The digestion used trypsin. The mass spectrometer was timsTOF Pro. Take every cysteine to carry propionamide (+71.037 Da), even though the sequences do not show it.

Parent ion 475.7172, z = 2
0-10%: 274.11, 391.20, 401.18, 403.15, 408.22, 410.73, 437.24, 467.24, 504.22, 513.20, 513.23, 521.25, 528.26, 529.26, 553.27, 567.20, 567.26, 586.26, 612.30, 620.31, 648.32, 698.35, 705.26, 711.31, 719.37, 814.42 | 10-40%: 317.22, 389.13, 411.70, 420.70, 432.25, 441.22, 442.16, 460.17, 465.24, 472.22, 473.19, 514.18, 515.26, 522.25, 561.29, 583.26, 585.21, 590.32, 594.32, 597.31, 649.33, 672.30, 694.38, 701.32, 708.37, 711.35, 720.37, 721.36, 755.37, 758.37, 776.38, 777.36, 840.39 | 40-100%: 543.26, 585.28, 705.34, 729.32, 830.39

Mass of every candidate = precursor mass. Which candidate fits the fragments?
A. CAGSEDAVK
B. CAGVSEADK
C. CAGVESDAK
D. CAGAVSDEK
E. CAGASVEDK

Answer: A
Ion types: b and y; matched: 7 for A, 3 for B, 3 for C, 3 for D and 3 for E.

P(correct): 99%
Ion assignments: 317.22 y3, 432.25 y4, 561.29 y5, 648.32 y6, 705.26 b7, 705.34 y7, 758.37 y8-H2O, 776.38 y8